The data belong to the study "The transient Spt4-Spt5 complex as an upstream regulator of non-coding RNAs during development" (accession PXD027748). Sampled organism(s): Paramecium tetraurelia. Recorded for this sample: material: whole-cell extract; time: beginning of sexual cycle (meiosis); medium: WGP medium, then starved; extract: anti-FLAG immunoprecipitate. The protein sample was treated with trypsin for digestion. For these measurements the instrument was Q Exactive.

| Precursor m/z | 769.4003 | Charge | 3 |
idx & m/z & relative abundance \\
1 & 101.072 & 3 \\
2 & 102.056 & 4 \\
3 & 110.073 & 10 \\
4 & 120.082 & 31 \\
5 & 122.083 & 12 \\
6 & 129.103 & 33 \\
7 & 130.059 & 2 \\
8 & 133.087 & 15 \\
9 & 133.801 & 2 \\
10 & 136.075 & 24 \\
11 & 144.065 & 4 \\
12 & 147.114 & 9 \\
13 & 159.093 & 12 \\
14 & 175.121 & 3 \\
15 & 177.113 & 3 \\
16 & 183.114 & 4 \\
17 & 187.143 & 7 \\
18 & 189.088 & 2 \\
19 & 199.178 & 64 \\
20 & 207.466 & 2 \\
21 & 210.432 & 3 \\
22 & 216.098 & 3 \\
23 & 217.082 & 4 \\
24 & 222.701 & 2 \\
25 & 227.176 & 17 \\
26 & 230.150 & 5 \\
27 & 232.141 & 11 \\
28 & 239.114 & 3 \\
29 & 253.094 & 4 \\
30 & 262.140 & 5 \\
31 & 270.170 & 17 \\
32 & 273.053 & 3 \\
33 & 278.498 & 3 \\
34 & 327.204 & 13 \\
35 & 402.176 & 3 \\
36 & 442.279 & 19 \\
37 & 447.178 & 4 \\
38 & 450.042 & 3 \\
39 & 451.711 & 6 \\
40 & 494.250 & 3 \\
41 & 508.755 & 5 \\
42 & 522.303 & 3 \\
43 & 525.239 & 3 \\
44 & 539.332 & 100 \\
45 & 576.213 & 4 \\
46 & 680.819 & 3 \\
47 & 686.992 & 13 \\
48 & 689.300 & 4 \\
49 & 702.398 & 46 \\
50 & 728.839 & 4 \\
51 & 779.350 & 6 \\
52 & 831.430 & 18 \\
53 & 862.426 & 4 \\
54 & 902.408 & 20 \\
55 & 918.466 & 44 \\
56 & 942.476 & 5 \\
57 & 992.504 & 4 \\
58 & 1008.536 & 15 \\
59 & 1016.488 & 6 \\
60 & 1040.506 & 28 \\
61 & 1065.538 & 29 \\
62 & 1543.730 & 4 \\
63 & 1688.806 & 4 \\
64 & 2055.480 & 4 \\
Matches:
  LIPTKPM(+15.99)CVEIFSEYPPLGR (strong)
Modified residues: oxidation on M7; Elemental formula: C106H168N24O29S2; Theoretical neutral mass: 2305.1850 Da; Precursor error: -2.6 ppm; Bond coverage: 9 of 19; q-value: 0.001; Observed mass: 2305.179 Da; Order taken from the database: P3-I11, P17-L18
Labelled peaks: 175.121: y1, 232.141: y2, 442.279: y4, 539.332: y5, 270.170: y5++, 702.398: y6, 831.430: y7, 918.466: y8, 1065.538: y9, 227.176: b2, 522.303: y5-NH3, 199.178: a2, 189.088: int SE-CO, 217.082: int SE, 230.150: int TK, 327.204: int PTK, 576.213: int PM(+15.99)CVE, 689.300: int PM(+15.99)CVEI, 102.056: imm. E, 120.082: imm. F, 136.075: imm. Y